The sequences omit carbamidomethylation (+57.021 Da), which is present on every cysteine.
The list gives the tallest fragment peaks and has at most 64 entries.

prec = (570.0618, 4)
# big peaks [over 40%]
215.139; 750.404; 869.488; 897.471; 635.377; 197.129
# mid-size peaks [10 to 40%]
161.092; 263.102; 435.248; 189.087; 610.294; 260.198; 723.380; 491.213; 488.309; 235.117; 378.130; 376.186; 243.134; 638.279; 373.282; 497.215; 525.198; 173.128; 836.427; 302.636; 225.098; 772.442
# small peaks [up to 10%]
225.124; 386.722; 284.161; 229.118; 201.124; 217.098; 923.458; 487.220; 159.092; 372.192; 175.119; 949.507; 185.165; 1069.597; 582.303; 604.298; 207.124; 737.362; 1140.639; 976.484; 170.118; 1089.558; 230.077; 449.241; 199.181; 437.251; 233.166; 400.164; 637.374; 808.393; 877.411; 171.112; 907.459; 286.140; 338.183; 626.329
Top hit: TSLVSHINDGLASIPHFDLLK [99%]
Formula: C103H165N27O31 | Matched intensity: 37% | Backbone bonds with an ion: 10 of 20 | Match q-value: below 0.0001 | Stretches of unproven order: T1-S2, L3-V4, S5-L11, S13-I14, L20-K21
Labelled peaks: {"a2": 161.092, "b2": 189.087, "y2": 260.198, "b3-H2O": 284.161, "internal-DGL": 286.140, "internal-SHI": 338.183, "y3": 373.282, "internal-FDL": 376.186, "y6^2": 386.722, "internal-HFD": 400.164, "y7^2": 435.248, "internal-LVSH": 437.251, "y4": 488.309, "internal-PHFD": 497.215, "y17^3": 626.329, "y5": 635.377, "internal-PHFDLL": 723.380, "y6": 772.442, "y7": 869.488, "y9": 1069.597, "y10": 1140.639}

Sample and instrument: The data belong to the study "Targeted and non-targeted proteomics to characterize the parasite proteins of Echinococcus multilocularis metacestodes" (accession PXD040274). The sample was sourced from Echinococcus multilocularis. The sample: material: metacestode vesicle tissue; method: nanoLC C18, Q Exactive, data-dependent label-free. Digested with trypsin. MS/MS fragmentation: HCD.